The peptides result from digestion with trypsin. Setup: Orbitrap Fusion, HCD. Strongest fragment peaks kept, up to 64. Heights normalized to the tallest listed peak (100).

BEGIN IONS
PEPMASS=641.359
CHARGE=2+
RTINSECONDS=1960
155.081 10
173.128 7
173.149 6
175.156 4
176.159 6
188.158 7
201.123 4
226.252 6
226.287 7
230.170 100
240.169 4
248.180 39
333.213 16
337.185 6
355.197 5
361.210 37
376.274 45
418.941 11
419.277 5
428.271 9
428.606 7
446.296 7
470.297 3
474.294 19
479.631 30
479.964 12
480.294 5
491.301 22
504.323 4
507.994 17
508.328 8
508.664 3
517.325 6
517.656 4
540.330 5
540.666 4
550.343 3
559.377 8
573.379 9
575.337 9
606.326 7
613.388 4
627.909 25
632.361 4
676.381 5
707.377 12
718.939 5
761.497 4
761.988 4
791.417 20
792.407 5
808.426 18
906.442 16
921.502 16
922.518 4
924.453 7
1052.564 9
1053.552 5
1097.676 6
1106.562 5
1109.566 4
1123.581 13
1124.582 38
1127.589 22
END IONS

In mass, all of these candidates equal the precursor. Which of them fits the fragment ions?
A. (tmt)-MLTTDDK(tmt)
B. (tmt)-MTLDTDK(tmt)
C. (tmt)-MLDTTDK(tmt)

A fits best. Looking at matched b and y ions, we get 12 for A, 8 for B and 8 for C.

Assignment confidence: firm, 99%
Fragment ions: tag ion = 230.170, a1 = 333.213, b1 = 361.210, y1 = 376.274, a2 = 446.296, b2 = 474.294, y2 = 491.301, b3 = 575.337, y3 = 606.326, precursor-H2O++ = 632.361, b4 = 676.381, y4 = 707.377, b5 = 791.417, y5 = 808.426, b6 = 906.442, y6 = 921.502